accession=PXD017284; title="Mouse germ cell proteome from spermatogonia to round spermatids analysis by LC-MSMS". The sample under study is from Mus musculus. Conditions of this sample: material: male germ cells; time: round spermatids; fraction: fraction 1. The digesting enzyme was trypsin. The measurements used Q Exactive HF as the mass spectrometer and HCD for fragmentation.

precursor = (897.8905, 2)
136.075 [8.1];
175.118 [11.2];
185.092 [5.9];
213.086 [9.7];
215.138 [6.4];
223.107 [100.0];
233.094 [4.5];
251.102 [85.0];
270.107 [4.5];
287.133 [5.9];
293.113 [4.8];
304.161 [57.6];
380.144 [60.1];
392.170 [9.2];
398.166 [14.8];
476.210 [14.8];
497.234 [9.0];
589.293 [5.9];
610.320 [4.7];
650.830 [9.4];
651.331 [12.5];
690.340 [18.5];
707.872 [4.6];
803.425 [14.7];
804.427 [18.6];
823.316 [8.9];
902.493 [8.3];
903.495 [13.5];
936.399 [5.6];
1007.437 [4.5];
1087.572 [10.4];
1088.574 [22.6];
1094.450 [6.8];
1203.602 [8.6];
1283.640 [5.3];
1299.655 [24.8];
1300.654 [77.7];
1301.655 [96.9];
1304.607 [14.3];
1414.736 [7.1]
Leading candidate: EMETPLSALGMQN(+0.98)GC(+57.02)R
Reliability: favoured
Could also be: none in contention
Measured neutral mass: 1793.766 Da
Peak annotations:
ion	m/z
y1+	175.118
a2+	233.094
y3+	392.170
y7+	823.316
y8+	936.399
y9+	1007.437
y12+	1304.607